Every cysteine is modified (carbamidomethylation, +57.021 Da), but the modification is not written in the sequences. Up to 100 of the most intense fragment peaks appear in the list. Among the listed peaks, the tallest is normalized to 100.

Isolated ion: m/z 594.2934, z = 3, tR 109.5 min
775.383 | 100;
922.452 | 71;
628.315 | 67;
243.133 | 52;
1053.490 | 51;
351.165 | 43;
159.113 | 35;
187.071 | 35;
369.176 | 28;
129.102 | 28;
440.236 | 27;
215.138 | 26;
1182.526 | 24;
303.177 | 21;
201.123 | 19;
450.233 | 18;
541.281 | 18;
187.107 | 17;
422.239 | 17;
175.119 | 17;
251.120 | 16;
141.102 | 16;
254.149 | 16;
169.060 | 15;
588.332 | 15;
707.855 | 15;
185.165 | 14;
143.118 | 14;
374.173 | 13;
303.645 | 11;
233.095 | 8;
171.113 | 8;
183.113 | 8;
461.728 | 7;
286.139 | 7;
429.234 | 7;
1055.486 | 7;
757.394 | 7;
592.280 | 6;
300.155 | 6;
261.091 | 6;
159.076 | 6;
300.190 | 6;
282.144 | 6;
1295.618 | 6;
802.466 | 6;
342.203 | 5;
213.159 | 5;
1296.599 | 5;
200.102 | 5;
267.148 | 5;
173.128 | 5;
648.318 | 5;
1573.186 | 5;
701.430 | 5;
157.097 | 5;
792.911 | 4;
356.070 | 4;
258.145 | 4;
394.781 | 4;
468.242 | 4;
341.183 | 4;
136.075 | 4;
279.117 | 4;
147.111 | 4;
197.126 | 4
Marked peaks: 775.383 y7 | 922.452 y8 | 628.315 y6 | 243.133 internal LE | 1053.490 y9 | 159.113 internal SV-CO | 187.071 b2 | 369.176 b4-H2O | 440.236 y4 | 215.138 internal LE-CO | 1182.526 y10 | 303.177 y3 | 201.123 internal LS | 541.281 y5 | 187.107 internal SV | 175.119 y1 | 251.120 internal MF-CO | 169.060 b2-H2O | 185.165 internal VL-CO | 143.118 internal GL-CO | 374.173 internal LEM | 233.095 internal EM-CO | 171.113 internal GL | 183.113 internal LS-H2O | 461.728 y8²⁺ | 429.234 internal SVLE | 300.155 b3 | 261.091 internal EM | 159.076 a2 | 300.190 internal LSV | 282.144 b3-H2O | 1295.618 y11 | 342.203 internal VLE | 213.159 internal VL | 173.128 internal LS-CO | 648.318 y11²⁺ | 258.145 internal GLS | 468.242 b5-H2O | 279.117 internal MF
Interpretation: EGLSVLEMFFSTHGAR (prob. 0.99)
Modifications: none; Monoisotopic mass: 1779.8614 Da; Precursor mass error: -1.7 ppm; Intensity explained: 75%; From protein: DNA-directed RNA polymerase subunit beta' (rpoC, Q8DS47)

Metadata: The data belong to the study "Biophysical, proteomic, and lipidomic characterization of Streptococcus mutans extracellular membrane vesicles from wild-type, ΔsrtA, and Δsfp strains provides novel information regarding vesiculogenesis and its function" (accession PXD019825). The sample analysed here came from Streptococcus mutans serotype C. Experimental condition: material: cytoplasmic membrane; medium: Terleckyj defined medium; genotype: srtA deletion. Proteins were digested with trypsin. Instrument used: Q Exactive HF.